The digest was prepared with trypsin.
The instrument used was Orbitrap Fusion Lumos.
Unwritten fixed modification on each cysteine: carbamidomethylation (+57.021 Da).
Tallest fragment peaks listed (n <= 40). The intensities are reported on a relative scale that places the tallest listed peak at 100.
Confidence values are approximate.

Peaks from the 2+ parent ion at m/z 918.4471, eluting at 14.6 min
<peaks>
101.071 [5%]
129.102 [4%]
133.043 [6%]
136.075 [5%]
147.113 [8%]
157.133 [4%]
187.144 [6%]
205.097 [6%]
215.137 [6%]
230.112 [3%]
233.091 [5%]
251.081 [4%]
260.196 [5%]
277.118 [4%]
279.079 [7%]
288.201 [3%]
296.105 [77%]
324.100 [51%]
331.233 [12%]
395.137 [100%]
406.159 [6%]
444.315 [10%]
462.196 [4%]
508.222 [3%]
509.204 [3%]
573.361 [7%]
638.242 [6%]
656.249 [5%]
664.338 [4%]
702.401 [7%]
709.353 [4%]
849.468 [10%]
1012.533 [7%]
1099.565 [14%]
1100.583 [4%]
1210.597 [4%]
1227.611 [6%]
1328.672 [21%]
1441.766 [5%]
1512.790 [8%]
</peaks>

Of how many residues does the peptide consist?
It contains 15 residues.

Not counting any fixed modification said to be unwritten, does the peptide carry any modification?
No.

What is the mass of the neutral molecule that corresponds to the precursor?
Subtract 1.00728 from the m/z and multiply the result by 2: 1834.880 Da.

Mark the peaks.
147.113 y1 +K | 260.196 y2 +L | 331.233 y3 +A | 444.315 y4 +I | 573.361 y5 +E | 702.401 y6 +E | 849.468 y7 +F | 1012.533 y8 +Y | 1099.565 y9 +S | 1328.672 y11 +TQ | 1441.766 y12 +L | 1512.790 y13 +A | 324.100 b2 +CY | 395.137 b3 +A | 508.222 b4 +L | 129.102 y1-H2O | 1210.597 y10-NH3 | 133.043 a1 | 296.105 a2 | 187.144 int(LT-CO) | 215.137 int(LT) | 230.112 int(TQ) | 277.118 int(FE) | 406.159 int(FEE) | 101.071 imm. Q | 136.075 imm. Y

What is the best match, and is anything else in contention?
CYALTQSYFEEIALK
Confidence in the match: 99%

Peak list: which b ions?
b2, b3 and b4.

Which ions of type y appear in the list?
y1, y2, y3, y4, y5, y6, y7, y8, y9, y11, y12 and y13.

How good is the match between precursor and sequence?
Computed m/z 918.4478, giving -0.8 ppm error.